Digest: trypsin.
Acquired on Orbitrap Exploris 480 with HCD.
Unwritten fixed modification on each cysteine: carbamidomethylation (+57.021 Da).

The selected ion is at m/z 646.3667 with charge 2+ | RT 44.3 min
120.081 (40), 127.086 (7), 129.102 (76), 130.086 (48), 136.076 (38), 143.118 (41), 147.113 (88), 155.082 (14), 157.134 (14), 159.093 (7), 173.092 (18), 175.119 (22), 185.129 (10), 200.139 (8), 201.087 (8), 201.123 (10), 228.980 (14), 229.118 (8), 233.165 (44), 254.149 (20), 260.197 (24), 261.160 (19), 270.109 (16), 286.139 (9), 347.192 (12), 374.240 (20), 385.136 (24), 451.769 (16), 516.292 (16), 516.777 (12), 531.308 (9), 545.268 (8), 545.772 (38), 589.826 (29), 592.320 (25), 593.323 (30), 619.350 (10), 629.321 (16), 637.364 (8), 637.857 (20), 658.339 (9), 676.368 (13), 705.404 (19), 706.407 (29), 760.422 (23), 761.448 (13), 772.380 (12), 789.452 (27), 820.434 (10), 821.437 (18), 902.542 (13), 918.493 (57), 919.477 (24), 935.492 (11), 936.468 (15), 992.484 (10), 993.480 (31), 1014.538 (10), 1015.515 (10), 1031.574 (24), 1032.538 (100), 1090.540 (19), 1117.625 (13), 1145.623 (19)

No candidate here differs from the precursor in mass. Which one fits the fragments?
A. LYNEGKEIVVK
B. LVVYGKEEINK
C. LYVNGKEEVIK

Best fit: B
Ion types: b and y; matched: 3 for A, 9 for B and 6 for C.

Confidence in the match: 98%
Identified fragments: y1-H2O at 129.10, y1-NH3 at 130.09, imm Y at 136.08, y1 at 147.11, y3 at 374.24, b9^2+ at 516.29, y10^2+ at 589.83, precursor-H2O^2+ at 637.36, precursor-NH3^2+ at 637.86, y6 at 760.42, b7 at 789.45, b8 at 918.49, b9 at 1031.57, a10 at 1117.63, b10 at 1145.62